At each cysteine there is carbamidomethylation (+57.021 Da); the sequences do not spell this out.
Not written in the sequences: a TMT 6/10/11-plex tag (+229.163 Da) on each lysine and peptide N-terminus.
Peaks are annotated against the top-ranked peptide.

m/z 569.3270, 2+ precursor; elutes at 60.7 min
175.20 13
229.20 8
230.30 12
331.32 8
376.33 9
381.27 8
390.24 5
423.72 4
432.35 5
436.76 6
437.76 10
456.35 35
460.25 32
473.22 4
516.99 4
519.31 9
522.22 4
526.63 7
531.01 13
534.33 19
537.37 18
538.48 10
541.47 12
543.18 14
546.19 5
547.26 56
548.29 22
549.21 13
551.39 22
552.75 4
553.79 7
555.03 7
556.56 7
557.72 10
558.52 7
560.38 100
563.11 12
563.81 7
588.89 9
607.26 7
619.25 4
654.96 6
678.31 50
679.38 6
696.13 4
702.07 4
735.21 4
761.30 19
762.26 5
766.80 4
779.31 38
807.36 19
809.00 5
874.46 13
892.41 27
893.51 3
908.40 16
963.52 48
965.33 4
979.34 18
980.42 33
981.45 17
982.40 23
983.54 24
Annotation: [(175.20, "y1"), (607.26, "y5"), (678.31, "y6"), (807.36, "y7"), (779.31, "b5"), (892.41, "b6"), (963.52, "b7"), (761.30, "b5-H2O"), (874.46, "b6-H2O"), (432.35, "a2"), (460.25, "y4 or b2"), (560.38, "precursor-H2O^2"), (679.38, "y6+i"), (762.26, "b5-H2O+i"), (893.51, "b6+i")]
Candidates, best first: {"TEAFTIAR": "99%"}
Monoisotopic mass: 1136.6393 Da | Precursor mass error: +0.2 ppm | Explained intensity: 40% | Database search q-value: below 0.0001 | Species: Mus musculus | Order not fixed by the main ion series: F4-T5

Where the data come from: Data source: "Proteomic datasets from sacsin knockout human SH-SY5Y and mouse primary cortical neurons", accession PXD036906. Sample source (organism): Mus musculus. The protease used was trypsin. Note that fragmentation was by CID. Expect fragment mass errors of up to 0.5 m/z.